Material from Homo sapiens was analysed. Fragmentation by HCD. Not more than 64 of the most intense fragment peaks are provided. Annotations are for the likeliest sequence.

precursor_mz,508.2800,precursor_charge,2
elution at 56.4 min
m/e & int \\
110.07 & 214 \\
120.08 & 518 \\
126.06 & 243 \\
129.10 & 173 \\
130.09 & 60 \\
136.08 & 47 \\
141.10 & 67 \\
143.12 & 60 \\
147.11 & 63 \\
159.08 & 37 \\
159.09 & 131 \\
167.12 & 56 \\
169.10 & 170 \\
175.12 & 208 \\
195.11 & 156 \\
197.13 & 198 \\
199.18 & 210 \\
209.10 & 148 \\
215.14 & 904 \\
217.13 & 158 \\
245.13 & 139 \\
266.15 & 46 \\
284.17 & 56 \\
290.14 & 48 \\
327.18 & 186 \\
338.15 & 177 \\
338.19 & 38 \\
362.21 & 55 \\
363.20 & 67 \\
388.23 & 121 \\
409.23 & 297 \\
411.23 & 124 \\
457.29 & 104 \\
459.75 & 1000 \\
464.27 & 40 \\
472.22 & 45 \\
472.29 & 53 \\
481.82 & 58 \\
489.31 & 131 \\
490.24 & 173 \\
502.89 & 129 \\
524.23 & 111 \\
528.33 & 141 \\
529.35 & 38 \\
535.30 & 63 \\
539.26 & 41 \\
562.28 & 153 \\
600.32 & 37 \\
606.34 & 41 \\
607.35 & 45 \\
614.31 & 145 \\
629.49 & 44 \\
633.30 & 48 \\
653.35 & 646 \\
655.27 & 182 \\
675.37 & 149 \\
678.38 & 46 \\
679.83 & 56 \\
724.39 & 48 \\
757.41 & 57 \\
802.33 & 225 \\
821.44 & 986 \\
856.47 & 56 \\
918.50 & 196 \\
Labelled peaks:
y1: 175.12
y3: 409.23
y5: 653.35
y5++: 327.18
y6: 724.39
y7: 821.44
y7++: 411.23
y8: 918.50
y8++: 459.75
b2: 195.11
b4: 363.20
a2: 167.12
internal PA-CO: 141.10
internal PA: 169.10
internal PF-CO: 217.13
internal PF: 245.13
internal PPA: 266.15
Imm-H: 110.07
Imm-F: 120.08
What it could be:
#1 PPPAPFPHR (confidence 99%)
Molecular formula: C49H70N14O10 | Theoretical neutral mass: 1014.5399 Da | Error: +5.4 ppm | Precursor neutral mass: 1014.545 Da | Order taken from the database: P5-F6, P7-H8